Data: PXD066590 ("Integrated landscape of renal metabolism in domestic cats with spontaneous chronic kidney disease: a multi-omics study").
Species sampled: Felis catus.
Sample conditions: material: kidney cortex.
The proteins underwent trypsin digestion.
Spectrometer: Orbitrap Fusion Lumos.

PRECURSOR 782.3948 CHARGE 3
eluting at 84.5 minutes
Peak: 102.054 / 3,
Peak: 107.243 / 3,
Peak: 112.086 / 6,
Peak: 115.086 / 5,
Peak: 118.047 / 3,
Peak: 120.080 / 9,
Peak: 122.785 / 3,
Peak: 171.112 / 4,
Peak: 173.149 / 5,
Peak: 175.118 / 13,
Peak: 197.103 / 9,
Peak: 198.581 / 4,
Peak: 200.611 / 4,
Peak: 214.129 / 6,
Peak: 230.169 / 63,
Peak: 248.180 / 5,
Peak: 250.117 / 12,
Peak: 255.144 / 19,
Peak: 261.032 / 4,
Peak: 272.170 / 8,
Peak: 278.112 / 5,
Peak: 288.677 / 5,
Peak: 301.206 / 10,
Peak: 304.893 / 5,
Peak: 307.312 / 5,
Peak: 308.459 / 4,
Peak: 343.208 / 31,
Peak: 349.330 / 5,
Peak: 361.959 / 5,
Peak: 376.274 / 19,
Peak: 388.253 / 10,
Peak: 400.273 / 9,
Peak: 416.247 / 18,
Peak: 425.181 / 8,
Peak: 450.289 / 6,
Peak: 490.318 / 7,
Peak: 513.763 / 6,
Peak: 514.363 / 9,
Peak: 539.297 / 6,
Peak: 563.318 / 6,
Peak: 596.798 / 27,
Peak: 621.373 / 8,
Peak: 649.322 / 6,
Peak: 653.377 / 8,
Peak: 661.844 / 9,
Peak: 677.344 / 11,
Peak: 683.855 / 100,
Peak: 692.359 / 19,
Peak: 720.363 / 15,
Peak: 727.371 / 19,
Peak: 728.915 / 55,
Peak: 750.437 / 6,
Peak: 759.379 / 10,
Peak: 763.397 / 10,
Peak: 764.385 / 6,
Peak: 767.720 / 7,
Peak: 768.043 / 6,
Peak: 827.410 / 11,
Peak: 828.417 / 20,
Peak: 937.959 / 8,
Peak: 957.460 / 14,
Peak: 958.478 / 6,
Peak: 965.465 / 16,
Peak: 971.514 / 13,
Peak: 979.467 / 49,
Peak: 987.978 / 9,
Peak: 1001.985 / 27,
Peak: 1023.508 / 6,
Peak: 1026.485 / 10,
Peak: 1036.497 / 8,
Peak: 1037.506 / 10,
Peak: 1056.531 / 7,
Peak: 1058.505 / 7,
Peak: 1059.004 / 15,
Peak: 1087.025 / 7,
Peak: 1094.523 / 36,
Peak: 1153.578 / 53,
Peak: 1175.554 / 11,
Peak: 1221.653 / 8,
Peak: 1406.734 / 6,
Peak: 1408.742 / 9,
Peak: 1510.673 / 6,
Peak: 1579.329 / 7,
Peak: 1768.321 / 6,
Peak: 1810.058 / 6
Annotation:
175.118 → y1 +R
272.170 → y2 +P
343.208 → y3 +A
727.371 → y7
828.417 → y8 +T
957.460 → y9 +E
1056.531 → y10 +V
1153.578 → y11 +P
683.855 → y13++ +GR
827.410 → y16++ +ATD
965.465 → y18++ +FE
416.247 → b1 +[+229.1629]-W
563.318 → b2 +F
692.359 → b3 +E
763.397 → b4 +A
979.467 → b6 +TD
1036.497 → b7 +G
596.798 → b8++ +R
759.379 → b11++ +PVE
1001.985 → b16++
1037.506 → b17++ +A
255.144 → y2-NH3
1175.554 → b8-NH3
388.253 → a1
214.129 → int(GR)
102.054 → Imm-E
112.086 → Imm-R-NH3
120.080 → Imm-F
230.169 → whole tag
Candidate sequences:
1. [+229.1629]-WFEATDGRPVETPTGEAPR (confidence 99%)
Modifications: a TMT 6/10/11-plex tag on the N-terminus | Formula: C101[13C]4H158N27[15N]O33 | Calculated mass: 2344.1651 Da | Matched intensity: 56% | Cleavages seen: 14 of 18 | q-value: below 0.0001 | From protein: PH domain-containing protein (DEF6, A0ABI8A342) | Position in protein: 261-279 | Organism: Felis catus | Measured neutral mass: 2344.163 Da